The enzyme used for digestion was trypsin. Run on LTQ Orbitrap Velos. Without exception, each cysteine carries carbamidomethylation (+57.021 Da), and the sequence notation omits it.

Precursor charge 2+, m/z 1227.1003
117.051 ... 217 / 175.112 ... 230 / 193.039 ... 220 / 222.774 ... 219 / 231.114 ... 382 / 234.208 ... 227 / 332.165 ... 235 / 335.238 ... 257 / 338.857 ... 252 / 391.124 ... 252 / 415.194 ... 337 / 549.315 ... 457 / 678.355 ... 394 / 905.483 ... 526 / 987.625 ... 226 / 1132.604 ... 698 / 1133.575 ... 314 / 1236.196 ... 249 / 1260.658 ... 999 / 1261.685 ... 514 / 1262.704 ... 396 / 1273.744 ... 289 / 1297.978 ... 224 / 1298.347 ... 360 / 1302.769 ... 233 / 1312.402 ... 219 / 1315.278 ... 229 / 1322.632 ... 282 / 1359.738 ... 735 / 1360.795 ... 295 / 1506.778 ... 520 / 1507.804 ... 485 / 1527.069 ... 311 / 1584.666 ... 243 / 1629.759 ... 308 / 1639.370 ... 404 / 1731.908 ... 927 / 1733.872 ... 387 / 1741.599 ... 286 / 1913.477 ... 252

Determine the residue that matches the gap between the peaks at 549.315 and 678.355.
The spacing comes out at 129.040. That corresponds to glutamate (E), residue mass 129.043.

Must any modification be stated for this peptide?
No, nothing to report.

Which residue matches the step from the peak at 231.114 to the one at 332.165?
The observed gap, 101.051, agrees with the residue mass of threonine (T), 101.048.

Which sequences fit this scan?
MVTTECPQFVQNINIENLFR 0.99

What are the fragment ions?
549.315 y4, 678.355 y5, 905.483 y7, 1132.604 y9, 1260.658 y10, 1359.738 y11, 1506.778 y12, 1731.908 y14, 231.114 b2, 332.165 b3, 415.194 b4-H2O, 391.124 int(TEC)

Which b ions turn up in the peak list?
b2 and b3.

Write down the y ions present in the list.
y4, y5, y7, y9, y10, y11, y12 and y14.

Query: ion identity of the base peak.
Identity of m/z 1260.658: y10 - the last 10 residues (QNINIENLFR), charge 1+.

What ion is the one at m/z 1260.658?
m/z 1260.658 represents y10, namely the last 10 residues (QNINIENLFR), charge 1+.